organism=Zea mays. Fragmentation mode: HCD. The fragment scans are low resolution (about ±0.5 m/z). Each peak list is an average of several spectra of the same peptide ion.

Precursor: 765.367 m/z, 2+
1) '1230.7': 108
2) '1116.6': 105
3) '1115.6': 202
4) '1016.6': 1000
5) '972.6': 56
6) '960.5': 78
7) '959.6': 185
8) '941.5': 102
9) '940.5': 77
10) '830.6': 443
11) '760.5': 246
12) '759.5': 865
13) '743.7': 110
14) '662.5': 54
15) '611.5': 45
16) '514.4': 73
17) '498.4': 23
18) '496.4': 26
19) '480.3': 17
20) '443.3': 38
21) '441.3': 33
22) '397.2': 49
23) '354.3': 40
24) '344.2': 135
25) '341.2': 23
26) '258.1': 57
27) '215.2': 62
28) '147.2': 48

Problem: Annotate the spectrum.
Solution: y6 = 662.5 | y7 = 759.5 | y8 = 830.6 | y9 = 959.6 | y10 = 1016.6 | y11 = 1115.6 | y12 = 1230.7 | b5 = 514.4 | y9-18 = 941.5 | b4-18 = 397.2 | b5-18 = 496.4 | y7 iso1 = 760.5 | y9 iso1 = 960.5 | y11 iso1 = 1116.6

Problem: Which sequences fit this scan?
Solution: ADLDVGEAPGMTTPR
Chance of being right: 0.99
Other contenders: nothing close